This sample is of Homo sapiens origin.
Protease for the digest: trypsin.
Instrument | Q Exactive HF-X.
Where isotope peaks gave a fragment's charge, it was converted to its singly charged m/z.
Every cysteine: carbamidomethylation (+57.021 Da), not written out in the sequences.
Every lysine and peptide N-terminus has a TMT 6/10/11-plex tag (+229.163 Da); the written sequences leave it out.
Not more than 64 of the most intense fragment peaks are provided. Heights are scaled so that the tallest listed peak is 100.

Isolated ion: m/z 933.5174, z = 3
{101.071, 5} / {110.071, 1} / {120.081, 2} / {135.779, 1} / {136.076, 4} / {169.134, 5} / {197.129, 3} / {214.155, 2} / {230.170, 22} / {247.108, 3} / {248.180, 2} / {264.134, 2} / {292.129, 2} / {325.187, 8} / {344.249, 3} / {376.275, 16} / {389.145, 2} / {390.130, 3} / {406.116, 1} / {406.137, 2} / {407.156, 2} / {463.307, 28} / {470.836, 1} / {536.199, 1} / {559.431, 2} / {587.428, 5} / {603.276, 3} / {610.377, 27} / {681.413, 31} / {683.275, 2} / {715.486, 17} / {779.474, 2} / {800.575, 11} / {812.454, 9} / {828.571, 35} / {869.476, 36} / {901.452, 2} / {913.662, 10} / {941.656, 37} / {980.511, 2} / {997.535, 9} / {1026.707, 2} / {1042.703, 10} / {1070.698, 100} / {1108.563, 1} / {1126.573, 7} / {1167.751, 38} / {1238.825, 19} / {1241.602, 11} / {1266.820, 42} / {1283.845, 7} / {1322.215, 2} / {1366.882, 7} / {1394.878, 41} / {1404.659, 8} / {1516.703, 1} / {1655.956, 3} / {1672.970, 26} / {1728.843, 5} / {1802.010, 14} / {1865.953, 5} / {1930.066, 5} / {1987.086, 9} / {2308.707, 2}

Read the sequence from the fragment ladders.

Given a precursor m/z of 933.5174 and a charge of 3+, the neutral mass equals 2797.530 Da.

y ions read from the C-terminal end; the starting point is water plus a proton (19.018):
y1 376.275: +357.257 = K(+229.16)
y2 463.307: +87.032 = S
y3 610.377: +147.070 = F
y4 681.413: +71.036 = A
y5 812.454: +131.041 = M
y6 869.476: +57.022 = G
y7 997.535: +128.059 = Q
y8 1126.573: +129.038 = E
y9 1241.602: +115.029 = D
y10 1404.659: +163.057 = Y
y? 1728.843: +324.184 = residues left unassigned
Remainder from the last y ion to MH+: 1069.69 = residues left unassigned

b ions in order from the N-terminus, measured from a proton (1.007):
b1 587.428: +586.421 = K(+229.16) with the terminal +229.16
b2 715.486: +128.058 = Q
b3 828.571: +113.085 = L/I
b4 941.656: +113.085 = L/I
b5 1070.698: +129.042 = E
b6 1167.751: +97.053 = P
b7 1266.820: +99.069 = V
b8 1394.878: +128.058 = Q
b10 1672.970: +278.092 = a gap consistent with D + Y, or F + M, or M + M(+15.99)
b11 1802.010: +129.040 = E
b12 1930.066: +128.056 = Q
b13 1987.086: +57.020 = G

Answer: the peptide is KQLIEPVQYDEQGMAFSK, with calculated mass 2797.529 Da. These steps cannot tell L from I.

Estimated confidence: very high
Annotated peaks:
imm Q: 101.071
imm F: 120.081
imm Y: 136.076
internal PV-CO: 169.134
internal PV: 197.129
tag ion: 230.170
internal QY-CO: 264.134
internal QY: 292.129
internal PVQ: 325.187
y1: 376.275
internal QYD: 407.156
y2: 463.307
internal QYDE: 536.199
a1: 559.431
b1: 587.428
internal PVQYD: 603.276
y3: 610.377
y4: 681.413
b2: 715.486
b9²⁺: 779.474
a3: 800.575
y5: 812.454
b3: 828.571
y6: 869.476
a4: 913.662
b4: 941.656
y7-NH3: 980.511
y7: 997.535
a5: 1042.703
b5: 1070.698
y8-H2O: 1108.563
y8: 1126.573
b6: 1167.751
a7: 1238.825
y9: 1241.602
b7: 1266.820
a8: 1366.882
b8: 1394.878
y10: 1404.659
b10: 1672.970
y13: 1728.843
b11: 1802.010
b12: 1930.066
b13: 1987.086